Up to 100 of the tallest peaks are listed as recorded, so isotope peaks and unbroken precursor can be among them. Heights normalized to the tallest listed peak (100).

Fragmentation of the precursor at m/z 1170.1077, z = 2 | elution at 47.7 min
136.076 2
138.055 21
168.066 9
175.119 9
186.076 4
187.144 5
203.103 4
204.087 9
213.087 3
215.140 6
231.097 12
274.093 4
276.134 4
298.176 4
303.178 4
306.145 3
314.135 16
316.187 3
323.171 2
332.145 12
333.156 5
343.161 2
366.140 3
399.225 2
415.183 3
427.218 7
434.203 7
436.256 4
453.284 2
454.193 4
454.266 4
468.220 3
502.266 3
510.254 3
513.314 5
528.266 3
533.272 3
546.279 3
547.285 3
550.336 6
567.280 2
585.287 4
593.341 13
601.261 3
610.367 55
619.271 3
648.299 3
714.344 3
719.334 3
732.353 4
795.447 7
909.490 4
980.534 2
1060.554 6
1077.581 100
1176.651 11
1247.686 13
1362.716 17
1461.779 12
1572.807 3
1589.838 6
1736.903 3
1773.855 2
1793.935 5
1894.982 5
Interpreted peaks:
- y1, 175.119
- y2, 303.178
- y4, 513.314
- y5, 610.367
- y7, 795.447
- y8, 909.490
- y9, 980.534
- y10, 1077.581
- y11, 1176.651
- y12, 1247.686
- y13, 1362.716
- y14, 1461.779
- y15, 1589.838
- y16, 1736.903
- y17, 1793.935
- y18, 1894.982
- b2, 231.097
- b3, 332.145
- b5, 546.279
- y5-NH3, 593.341
- y10-NH3, 1060.554
- y15-NH3, 1572.807
- b2-H2O, 213.087
- b3-H2O, 314.135
- b4-H2O, 427.218
- b5-H2O, 528.266
- b6-H2O, 585.287
- b7-H2O, 732.353
- a2, 203.103
- int(TI-CO), 187.144
- int(TI), 215.140
- int(FQ), 276.134
- int(TIT-H2O), 298.176
- int(TGF), 306.145
- int(TIT), 316.187
- int(QPP), 323.171
- int(GFQ), 333.156
- int(QVD), 343.161
- int(TGFQ), 434.203
- int(QPPI), 436.256
- int(PANGQ), 468.220
Sequences that fit: {"TETITGFQVDAVPANGQPPIQR": "99%"}
Theoretical neutral mass: 2338.1917 Da | Error: +3.9 ppm | Matched intensity: 79% | Cleavages seen: 18 of 21 | Species: Equus caballus

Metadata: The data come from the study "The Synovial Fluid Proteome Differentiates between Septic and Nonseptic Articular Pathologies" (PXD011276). The origin of the sample is Equus caballus. Synovial fluid treated with hyaluronidase, low-abundance proteins enriched with ProteoMiner beads, on-bead trypsin digestion with RapiGest; nano-LC C18 2 h gradient, Q Exactive HF positive DDA top12 HCD; Progenesis QI label-free quantification. Recorded for this sample: material: synovial fluid; health: healthy; collection: post mortem, abattoir; extract: ProteoMiner low-abundance protein enrichment, on-bead tryptic digest. Protease used: trypsin.